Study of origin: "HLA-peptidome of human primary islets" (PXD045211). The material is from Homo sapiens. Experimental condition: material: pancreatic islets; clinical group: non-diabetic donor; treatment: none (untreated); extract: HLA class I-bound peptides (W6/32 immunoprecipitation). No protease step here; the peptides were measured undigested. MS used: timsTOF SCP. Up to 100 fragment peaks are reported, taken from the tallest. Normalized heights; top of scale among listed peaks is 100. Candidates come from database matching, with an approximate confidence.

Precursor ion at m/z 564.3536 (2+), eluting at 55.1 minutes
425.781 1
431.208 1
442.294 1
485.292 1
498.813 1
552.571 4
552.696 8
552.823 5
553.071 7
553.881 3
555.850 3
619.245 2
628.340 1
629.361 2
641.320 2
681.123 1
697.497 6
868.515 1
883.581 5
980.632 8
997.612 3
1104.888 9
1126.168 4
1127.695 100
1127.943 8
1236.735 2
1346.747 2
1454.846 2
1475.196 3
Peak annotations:
mz,ion
697.497,y6
883.581,y7 +W
442.294,y7^2
980.632,y8 +P
431.208,b3 +FPW
868.515,b7
498.813,b8^2 +K
555.850,precursor-NH3^2
1127.695,precursor
Top hit: FPWPKVLKI - 90%
Calculated monoisotopic mass: 1126.6903 Da
Precursor mass error: +2.1 ppm
Share of listed intensity explained: 64%
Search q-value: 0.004
Organism: Homo sapiens
Observed mass: 1126.693 Da
Stretches of unproven order: P4-L7